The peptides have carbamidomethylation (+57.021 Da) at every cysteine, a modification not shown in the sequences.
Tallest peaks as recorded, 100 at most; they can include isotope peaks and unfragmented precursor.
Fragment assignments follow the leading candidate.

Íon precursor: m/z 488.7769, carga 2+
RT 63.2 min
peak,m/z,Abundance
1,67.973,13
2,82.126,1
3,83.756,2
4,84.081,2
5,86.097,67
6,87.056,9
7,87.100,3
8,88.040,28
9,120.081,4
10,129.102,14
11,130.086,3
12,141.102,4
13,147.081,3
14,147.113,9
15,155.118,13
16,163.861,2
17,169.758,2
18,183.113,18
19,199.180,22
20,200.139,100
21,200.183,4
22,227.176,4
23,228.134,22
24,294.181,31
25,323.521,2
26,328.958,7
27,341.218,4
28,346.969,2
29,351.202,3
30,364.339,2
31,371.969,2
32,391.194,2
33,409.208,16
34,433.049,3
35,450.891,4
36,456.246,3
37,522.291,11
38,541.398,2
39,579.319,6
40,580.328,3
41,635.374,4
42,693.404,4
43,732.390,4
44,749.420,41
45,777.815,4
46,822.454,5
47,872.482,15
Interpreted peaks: 147.113 -> y1 | 294.181 -> y2 | 409.208 -> y3 | 522.291 -> y4 | 635.374 -> y5 | 749.420 -> y6 | 228.134 -> b2 | 129.102 -> y1-18 | 130.086 -> y1-17 | 391.194 -> y3-18 | 732.390 -> y6-17 | 87.056 -> a1 | 200.139 -> a2 | 199.180 -> int LL-28 | 227.176 -> int LL | 341.218 -> int INL | 456.246 -> int NLLD | 84.081 -> imm K-17 | 86.097 -> imm L/I | 88.040 -> imm D | 120.081 -> imm F | 87.100 -> imm L/I 13C | 200.183 -> int LL-28 13C
Best hit: NINLLDFK
Probability correct: 99%
Alternative assignments: nothing close
Mods: none
Chemical formula: C45H73N11O13
Share of listed intensity explained: 77%
Protein: RING-type domain-containing protein (GSPATT00030820001, A0BNR4)
Residues: 325-332
Observed mass: 975.539 Da
Stretches of unproven order: N1-I2

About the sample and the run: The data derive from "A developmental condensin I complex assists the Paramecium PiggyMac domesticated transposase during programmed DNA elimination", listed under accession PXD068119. The sample material stems from Paramecium tetraurelia. The protein sample was treated with trypsin for digestion. The measurements were made on timsTOF Pro 2.